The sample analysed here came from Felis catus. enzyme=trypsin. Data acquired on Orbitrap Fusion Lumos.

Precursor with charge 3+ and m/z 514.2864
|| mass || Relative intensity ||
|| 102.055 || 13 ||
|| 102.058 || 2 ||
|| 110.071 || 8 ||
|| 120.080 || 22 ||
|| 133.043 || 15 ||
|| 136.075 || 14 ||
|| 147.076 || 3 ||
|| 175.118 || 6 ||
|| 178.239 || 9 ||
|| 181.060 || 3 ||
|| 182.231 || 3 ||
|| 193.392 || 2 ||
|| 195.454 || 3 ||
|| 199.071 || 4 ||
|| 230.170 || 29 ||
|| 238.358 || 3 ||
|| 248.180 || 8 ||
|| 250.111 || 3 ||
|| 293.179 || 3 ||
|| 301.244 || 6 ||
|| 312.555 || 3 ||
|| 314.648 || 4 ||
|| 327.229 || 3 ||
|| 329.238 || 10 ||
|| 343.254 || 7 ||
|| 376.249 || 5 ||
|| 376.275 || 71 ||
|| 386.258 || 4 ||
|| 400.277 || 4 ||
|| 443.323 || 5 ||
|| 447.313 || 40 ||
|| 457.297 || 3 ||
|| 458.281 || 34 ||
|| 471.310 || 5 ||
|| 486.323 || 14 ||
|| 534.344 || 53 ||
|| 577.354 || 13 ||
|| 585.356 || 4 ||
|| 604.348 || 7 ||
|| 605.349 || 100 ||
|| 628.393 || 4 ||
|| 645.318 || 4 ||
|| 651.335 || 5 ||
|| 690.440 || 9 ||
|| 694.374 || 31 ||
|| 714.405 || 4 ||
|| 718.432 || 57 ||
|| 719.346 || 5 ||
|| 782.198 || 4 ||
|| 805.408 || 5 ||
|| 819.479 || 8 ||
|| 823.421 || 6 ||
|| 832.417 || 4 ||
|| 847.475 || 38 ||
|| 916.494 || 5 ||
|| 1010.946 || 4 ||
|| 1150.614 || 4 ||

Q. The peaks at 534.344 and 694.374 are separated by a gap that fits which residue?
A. gap=160.030; residue=cysteine (C) with carbamidomethylation; residue mass=160.031

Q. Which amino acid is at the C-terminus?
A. The residue is lysine (K).

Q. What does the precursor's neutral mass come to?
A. 1539.837 Da = 3 × (m/z − 1.00728).

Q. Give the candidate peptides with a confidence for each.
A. [+229.1629]-VEFLEC[+57.0215]SAK[+229.1629]
Estimated probability: 0.99

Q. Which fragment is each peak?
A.
376.275 y1
447.313 y2
534.344 y3
694.374 y4
823.421 y5
329.238 b1
458.281 b2
605.349 b3
718.432 b4
847.475 b5
805.408 y5-H2O
301.244 a1
577.354 a3
690.440 a4
819.479 a5
102.055 immonium E
120.080 immonium F
133.043 immonium C(cam)
230.170 whole tag

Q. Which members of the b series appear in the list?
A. b1, b2, b3, b4 and b5.

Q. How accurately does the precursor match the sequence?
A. +0.1 ppm, based on a calculated m/z of 514.2864.

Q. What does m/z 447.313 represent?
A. The m/z 447.313 peak is y2, meaning the last 2 residues (AK), charge 1+.

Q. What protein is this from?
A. Signal recognition particle receptor subunit beta (SRPRB, A0ABI7XYM7), residues 266 to 274.